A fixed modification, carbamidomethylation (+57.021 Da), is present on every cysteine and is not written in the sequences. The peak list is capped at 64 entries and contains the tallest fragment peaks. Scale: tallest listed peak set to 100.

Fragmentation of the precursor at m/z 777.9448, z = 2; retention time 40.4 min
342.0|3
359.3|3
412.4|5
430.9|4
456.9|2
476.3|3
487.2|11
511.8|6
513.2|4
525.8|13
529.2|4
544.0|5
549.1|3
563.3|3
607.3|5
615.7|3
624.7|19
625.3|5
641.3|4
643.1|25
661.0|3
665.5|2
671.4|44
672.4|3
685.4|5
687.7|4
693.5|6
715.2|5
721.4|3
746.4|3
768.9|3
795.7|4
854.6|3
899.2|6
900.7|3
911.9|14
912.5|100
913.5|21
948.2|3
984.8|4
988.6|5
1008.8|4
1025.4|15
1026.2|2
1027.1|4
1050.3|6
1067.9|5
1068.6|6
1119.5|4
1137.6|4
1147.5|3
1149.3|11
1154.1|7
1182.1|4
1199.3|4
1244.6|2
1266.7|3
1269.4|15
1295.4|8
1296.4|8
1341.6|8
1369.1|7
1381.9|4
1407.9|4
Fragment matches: 487.2 y4, 912.5 y8, 1025.4 y9 +L, 1269.4 y11 +DE, 643.1 b6, 1068.6 b10, 1295.4 b12 +NI, 1137.6 y10-NH3, 1050.3 b10-H2O, 913.5 y8 iso1, 1026.2 y9 iso1, 1296.4 b12 iso1
Putative IDs:
  VSVDELPQSINILK, confident
Elemental formula: C69H119N17O23; Share of listed intensity explained: 43%; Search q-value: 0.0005; Species: Trichococcus patagoniensis; Observed mass: 1553.875 Da; Order taken from the database: V1-V3, D4-E5, P7-I10, N11-I12, L13-K14

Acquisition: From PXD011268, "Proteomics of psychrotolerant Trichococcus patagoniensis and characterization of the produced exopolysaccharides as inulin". The sample was prepared from Trichococcus patagoniensis. The sample: strain: DSM 18806T; material: cells; treatment: growth at 30 °C; extract: French press lysate, in-gel tryptic digest; fraction: gel slice b. The proteins were cleaved with trypsin. Tandem mass spectra were obtained on LTQ Orbitrap by means of CID fragmentation. MS2 resolution: low (0.5 m/z tolerance).